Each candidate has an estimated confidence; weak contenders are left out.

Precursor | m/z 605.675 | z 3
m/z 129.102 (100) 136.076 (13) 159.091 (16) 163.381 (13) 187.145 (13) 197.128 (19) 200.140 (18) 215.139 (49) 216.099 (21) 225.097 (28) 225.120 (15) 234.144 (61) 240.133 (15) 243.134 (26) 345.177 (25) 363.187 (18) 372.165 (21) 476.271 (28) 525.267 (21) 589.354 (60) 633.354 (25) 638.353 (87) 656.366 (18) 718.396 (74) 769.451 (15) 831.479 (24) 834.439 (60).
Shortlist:
1. EIGKDLITNIELLESK | almost certain
Intensity explained: 73% | Bonds covered: 9 of 15 | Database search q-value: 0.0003 | Order not shown by the fragments: E1-I2, G3-L6, T8-N9, S15-K16
Explained peaks: 234.144 y2+, 363.187 y3+, 476.271 y4+, 589.354 y5+, 718.396 y6+, 831.479 y7+, 243.134 b2+, 656.366 b6+, 769.451 b7+, 129.102 y1-H2O+, 345.177 y3-H2O+, 225.120 b2-H2O+, 525.267 b5-H2O+, 638.353 b6-H2O+, 215.139 a2+, 216.099 internal TN

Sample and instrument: For digestion, trypsin was used. Acquired on Q Exactive Plus.